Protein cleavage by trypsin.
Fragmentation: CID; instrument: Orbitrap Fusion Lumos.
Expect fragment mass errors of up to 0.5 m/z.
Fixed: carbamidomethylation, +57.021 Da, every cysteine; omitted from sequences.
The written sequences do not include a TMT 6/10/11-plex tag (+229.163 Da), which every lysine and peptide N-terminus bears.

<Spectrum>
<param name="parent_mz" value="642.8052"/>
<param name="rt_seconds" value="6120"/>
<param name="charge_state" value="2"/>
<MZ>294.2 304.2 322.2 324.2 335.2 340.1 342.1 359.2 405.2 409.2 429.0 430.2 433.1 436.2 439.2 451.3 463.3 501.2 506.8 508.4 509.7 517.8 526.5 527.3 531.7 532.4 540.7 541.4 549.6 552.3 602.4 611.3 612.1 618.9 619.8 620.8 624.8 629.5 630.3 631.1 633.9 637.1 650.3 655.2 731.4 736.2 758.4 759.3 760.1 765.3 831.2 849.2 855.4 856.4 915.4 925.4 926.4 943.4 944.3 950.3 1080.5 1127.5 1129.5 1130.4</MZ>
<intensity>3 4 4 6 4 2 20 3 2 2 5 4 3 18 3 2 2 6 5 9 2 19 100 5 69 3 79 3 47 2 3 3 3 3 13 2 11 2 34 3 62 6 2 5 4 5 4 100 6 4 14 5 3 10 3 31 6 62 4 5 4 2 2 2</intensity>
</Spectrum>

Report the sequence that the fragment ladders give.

The 2+ precursor at m/z 642.8052 corresponds to a neutral mass of 1283.596 Da.

y-ion series, C-terminus onward, starting at 19.018 (water plus a proton):
y2 342.1: +323.1 = possibly C(+57.02) + Y, or H + W (order not shown)
y 655.2: +313.1 = a stretch that the mass alone does not identify
y 855.4: +200.2 = possibly A + E, or L/I + S, or T + V (order not shown)
From the final y ion to the whole peptide (MH+): 429.2 = possibly A + E, or L/I + S, or T + V, after taking off the terminal +229.16 (order not shown)

From a start of one proton (1.007), the b ions read from the N-terminal end:
b1 359.2: +358.2 = E with the terminal +229.16
b2 430.2: +71.0 = A
b3 501.2: +71.0 = A
b4 630.3: +129.1 = E
b5 759.3: +129.0 = E
b6 856.4: +97.1 = P
b7 943.4: +87.0 = S
b8 1080.5: +137.1 = H
Final b -> MH+ less water: 186.1 = W

The sequence assigned to this spectrum is EAAEEPSHW, and its computed mass is 1283.599 Da.

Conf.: 99%
Fragment assignments: 324.2 y2-H2O+ | 342.1 y2+ | 359.2 b1+ | 430.2 b2+ | 501.2 b3+ | 540.7 b8++ | 630.3 b4+ | 631.1 b4+ M+1 | 633.9 parent-H2O++ | 637.1 y5-H2O+ | 655.2 y5+ | 759.3 b5+ | 760.1 b5+ M+1 | 855.4 y7+ | 856.4 b6+ | 915.4 a7+ | 925.4 b7-H2O+ | 943.4 b7+ | 944.3 b7+ M+1 | 1080.5 b8+